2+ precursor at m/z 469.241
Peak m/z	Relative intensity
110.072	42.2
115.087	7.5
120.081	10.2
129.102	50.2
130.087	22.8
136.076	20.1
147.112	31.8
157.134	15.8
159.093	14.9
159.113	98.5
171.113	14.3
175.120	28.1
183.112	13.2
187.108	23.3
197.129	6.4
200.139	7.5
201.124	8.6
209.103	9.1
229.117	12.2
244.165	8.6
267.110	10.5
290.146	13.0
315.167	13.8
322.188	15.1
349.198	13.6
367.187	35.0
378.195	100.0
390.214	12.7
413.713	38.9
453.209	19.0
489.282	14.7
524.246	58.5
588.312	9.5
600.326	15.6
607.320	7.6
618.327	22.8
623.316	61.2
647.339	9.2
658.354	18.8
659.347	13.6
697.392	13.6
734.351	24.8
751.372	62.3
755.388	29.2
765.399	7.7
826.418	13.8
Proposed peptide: SVQVAYDR (99%)
Chemical formula: C40H64N12O14; Bond coverage: 6 of 7; Protein: Bromodomain and PHD finger-containing protein 3 (BRPF3, Q9ULD4); Location: 1178-1185; Order taken from the database: S1-V2
Annotation: 136.08: imm Y; 159.11: a2; 171.11: int. VA; 175.12: y1; 187.11: b2; 290.15: y2; 315.17: b3; 367.19: y6-18^2; 453.21: y3; 524.25: y4; 623.32: y5; 734.35: y6-17; 751.37: y6

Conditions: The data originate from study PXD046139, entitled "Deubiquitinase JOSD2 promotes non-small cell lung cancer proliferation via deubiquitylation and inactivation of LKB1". Sampled organism(s): Homo sapiens. Sample details: material: cell lysate affinity pull-down. Cleavage enzyme: trypsin. Acquired on Q Exactive Plus with HCD.